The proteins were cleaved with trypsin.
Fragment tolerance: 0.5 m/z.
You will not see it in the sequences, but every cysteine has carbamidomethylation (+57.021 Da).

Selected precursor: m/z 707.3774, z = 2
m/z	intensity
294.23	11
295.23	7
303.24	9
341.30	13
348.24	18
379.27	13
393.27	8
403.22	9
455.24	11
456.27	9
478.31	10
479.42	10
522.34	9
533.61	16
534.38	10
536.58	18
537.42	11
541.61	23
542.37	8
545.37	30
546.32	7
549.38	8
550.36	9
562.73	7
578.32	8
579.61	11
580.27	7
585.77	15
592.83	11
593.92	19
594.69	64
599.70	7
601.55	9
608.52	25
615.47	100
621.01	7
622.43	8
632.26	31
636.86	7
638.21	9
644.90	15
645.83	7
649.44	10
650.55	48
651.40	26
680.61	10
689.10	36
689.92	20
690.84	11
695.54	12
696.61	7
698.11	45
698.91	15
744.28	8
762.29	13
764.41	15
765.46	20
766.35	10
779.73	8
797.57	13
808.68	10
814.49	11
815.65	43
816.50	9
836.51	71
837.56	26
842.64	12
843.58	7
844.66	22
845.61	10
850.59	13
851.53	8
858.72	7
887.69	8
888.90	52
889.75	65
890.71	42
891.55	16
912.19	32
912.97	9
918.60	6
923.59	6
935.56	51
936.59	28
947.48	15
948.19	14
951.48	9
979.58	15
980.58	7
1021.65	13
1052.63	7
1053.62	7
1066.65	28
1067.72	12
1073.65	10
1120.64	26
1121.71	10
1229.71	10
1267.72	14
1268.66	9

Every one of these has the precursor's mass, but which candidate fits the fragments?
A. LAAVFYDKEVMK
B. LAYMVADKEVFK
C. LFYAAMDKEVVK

Best fit: B
Ion types: b and y; matched: 8 for A, 19 for B and 2 for C.

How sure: 99%
Labelled peaks: 615.47 (y(10)(2+)), 836.51 (y(7)), 935.56 (y(8)), 650.55 (y(5)), 698.11 (precursor-H2O(2+)), 1066.65 (y(9)), 936.59 (y(8) isotope), 837.56 (y(7) isotope), 1120.64 (b(10)), 651.40 (y(5) isotope), 765.46 (y(6)), 348.24 (b(3)), 764.41 (b(7)), 1267.72 (b(11)), 1021.65 (b(9)), 1067.72 (y(9) isotope), 294.23 (y(2)), 1121.71 (b(10) isotope), 766.35 (y(6) isotope), 649.44 (b(6)), 1229.71 (y(10)), 1268.66 (b(11) isotope), 550.36 (a(5)), 522.34 (y(4)), 578.32 (b(5)), 393.27 (y(3)), 918.60 (y(8)-NH3)